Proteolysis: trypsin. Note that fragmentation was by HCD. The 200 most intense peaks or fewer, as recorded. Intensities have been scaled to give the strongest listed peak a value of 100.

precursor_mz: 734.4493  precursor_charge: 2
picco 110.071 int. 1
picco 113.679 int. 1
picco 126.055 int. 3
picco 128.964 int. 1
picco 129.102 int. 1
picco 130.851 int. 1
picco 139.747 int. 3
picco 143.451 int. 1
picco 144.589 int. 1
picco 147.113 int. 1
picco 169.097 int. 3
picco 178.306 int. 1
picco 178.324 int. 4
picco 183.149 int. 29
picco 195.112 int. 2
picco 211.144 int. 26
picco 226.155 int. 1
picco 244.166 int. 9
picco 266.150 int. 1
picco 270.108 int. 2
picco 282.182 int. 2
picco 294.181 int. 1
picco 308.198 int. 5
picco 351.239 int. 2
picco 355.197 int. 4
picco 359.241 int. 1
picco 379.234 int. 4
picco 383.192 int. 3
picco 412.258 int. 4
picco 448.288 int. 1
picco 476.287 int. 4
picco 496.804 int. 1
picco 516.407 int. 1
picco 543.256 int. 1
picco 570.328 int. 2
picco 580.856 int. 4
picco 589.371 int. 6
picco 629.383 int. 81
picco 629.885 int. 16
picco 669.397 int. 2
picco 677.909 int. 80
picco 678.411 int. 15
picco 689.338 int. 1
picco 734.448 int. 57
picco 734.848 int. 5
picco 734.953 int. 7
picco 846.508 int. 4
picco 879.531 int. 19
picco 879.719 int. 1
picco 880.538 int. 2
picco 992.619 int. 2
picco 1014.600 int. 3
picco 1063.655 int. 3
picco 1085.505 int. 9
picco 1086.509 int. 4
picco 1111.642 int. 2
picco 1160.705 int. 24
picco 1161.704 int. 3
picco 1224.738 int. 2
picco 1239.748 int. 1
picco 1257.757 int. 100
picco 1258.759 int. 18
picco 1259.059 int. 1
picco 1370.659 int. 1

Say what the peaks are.
y(1)-H2O = 129.102, y(1) = 147.113, internal PA = 169.097, a(2) = 183.149, internal PP = 195.112, b(2) = 211.144, y(2)-H2O = 226.155, y(2) = 244.166, internal PPA = 266.150, internal PAL = 282.182, b(3) = 308.198, internal VSAP = 355.197, internal PPAL = 379.234, y(4) = 412.258, b(5) = 476.287, y(6) = 570.328, y(12)²⁺ = 580.856, b(6) = 589.371, y(13)²⁺ = 629.383, y(13)²⁺ iso1 = 629.885, y(7) = 669.397, y(14)²⁺ = 677.909, y(14)²⁺ iso1 = 678.411, p²⁺ = 734.448, p²⁺ iso1 = 734.953, y(9) = 879.531, y(9) iso1 = 880.538, y(10) = 992.619, y(11) = 1063.655, y(12) = 1160.705, y(12) iso1 = 1161.704, b(13) = 1224.738, y(13)-H2O = 1239.748, y(13) = 1257.757, y(13) iso1 = 1258.759

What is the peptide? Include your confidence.
LPPPALPLVSAPAPK (almost certain)

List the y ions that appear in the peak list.
y1, y2, y4, y6, y7, y9, y10, y11, y12, y13 and y14.

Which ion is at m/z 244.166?
The ion y(2) accounts for m/z 244.166: the last 2 residues (PK), charge 1+.

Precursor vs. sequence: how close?
The error is -1.4 ppm relative to the theoretical m/z of 734.4503.